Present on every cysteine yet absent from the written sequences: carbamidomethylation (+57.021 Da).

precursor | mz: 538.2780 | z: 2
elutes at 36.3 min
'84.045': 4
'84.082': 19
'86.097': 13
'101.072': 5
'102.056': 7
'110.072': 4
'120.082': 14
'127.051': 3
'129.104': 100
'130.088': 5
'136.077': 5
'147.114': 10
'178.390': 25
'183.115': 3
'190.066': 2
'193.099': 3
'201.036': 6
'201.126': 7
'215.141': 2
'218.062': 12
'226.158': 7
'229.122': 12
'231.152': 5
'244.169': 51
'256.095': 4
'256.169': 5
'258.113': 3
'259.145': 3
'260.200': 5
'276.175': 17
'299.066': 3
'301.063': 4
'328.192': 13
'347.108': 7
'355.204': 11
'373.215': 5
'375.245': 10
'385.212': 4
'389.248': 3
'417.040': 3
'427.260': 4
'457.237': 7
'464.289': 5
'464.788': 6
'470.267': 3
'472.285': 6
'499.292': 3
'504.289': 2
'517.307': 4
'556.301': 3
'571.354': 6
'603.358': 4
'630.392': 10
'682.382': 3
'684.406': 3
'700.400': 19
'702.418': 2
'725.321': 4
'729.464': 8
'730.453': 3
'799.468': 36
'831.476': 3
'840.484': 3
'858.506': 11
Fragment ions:
mz,ion
147.11,y1
260.20,y2
389.25,y3
517.31,y4
630.39,y5
729.46,y6
858.51,y7
218.06,b2
347.11,b3
129.10,y1-H2O
130.09,y1-NH3
499.29,y4-H2O
840.48,y7-H2O
190.07,a2
84.05,imm(E-H2O)
84.08,imm(K-NH3)
86.10,imm(L/I)
101.07,imm(Q)
102.06,imm(E)
Interpretation: GCEVIQEIK
How sure: high
Lower-ranked matches: none
Modified residues: only the fixed ones; Elemental formula: C45H78N12O16S; Explained intensity: 40%; Cleavages seen: 7 of 8; Protein: RNA-binding protein RO60 (RO60, P10155); Organism: Homo sapiens; Measured neutral mass: 1074.541 Da; Residues whose order the peaks leave open: G1-C2

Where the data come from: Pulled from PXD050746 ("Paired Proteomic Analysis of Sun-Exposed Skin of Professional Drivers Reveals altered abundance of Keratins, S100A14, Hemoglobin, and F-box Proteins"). The specimen is from Homo sapiens. The sample: material: facial skin (microdermabrasion sample). Protein digestion was performed with trypsin. MS/MS on Orbitrap Fusion Lumos, fragmentation by HCD.